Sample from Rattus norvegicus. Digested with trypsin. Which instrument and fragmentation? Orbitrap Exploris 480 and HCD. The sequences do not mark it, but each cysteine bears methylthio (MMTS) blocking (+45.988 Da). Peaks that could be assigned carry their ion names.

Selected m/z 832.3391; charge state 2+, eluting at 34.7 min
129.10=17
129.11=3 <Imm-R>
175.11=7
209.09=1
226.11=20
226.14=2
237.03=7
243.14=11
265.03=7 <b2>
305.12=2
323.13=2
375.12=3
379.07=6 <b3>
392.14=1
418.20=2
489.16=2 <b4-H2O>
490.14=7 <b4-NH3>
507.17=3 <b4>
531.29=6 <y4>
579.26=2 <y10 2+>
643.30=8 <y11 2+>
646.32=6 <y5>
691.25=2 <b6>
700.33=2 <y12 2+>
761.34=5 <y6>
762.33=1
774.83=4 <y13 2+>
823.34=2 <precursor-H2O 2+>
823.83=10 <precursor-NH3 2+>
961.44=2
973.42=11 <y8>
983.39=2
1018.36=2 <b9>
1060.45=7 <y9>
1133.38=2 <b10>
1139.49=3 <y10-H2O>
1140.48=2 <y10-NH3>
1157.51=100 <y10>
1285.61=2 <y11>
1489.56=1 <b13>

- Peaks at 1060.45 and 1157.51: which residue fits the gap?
  A residue mass of 97.05, that of proline (P), matches the observed gap of 97.06.

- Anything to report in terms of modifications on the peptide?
  None to report.

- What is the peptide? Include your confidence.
  * DCNKPSPDDDIQDR 0.99

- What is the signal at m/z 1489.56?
  m/z 1489.56 = b13; the first 13 residues (DCNKPSPDDDIQD), charge 1+.

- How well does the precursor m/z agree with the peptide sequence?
  The calculated m/z is 832.3380, so the error is +1.4 ppm.

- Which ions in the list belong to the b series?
  b2, b3, b4, b6, b9, b10 and b13.

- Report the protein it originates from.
  Ceruloplasmin (Cp, P13635), residues 355 to 368.